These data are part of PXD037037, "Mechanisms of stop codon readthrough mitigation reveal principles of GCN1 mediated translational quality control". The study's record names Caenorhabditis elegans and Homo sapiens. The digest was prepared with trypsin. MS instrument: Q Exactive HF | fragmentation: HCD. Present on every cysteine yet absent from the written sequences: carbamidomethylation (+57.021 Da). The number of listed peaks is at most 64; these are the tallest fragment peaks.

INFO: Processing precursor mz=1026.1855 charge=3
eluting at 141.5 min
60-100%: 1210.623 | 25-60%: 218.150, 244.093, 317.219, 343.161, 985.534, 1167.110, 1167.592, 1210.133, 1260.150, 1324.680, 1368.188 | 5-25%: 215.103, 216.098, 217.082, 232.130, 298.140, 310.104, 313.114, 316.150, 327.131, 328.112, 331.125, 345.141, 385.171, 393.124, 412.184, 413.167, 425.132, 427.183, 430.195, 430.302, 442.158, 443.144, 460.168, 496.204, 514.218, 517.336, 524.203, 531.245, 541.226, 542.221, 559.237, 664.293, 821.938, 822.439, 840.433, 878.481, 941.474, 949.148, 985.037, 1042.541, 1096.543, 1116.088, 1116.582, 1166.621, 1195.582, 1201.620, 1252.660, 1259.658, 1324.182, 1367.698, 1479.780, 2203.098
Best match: VDQSEVSTFDNVIYRAPLTTCYSLVAK [99%]
Mods: only the fixed ones | Error: +4.0 ppm | Intensity explained: 69% | Bond coverage: 19 of 26 | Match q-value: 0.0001 | Neutral mass: 3075.535 Da
Ion assignments: 215.103 (b2) | 216.098 (internal-QS) | 217.082 (internal-SE) | 218.150 (y2) | 244.093 (internal-DQ) | 298.140 (internal-SEV-H2O) | 313.114 (internal-DQS-H2O) | 316.150 (internal-SEV) | 317.219 (y3) | 327.131 (internal-QSE-H2O) | 331.125 (internal-DQS) | 343.161 (b3) | 345.141 (internal-QSE) | 412.184 (b4-H2O) | 413.167 (b4-NH3) | 430.195 (b4) | 430.302 (y4) | 460.168 (internal-DQSE) | 517.336 (y5) | 531.245 (a5) | 541.226 (b5-H2O) | 559.237 (b5) | 821.938 (y14++) | 822.439 (y14++ iso1) | 840.433 (y7) | 878.481 (y15++) | 941.474 (y8) | 985.037 (y17++) | 985.534 (y17++ iso1) | 1042.541 (y9) | 1116.088 (y19++) | 1116.582 (y19++ iso1) | 1166.621 (y20++) | 1201.620 (y21-NH3++) | 1210.133 (y21++) | 1252.660 (y11) | 1259.658 (y22++) | 1260.150 (y22++ iso1) | 1324.182 (y23++) | 1367.698 (y24++) | 1368.188 (y24++ iso1) | 1479.780 (y13)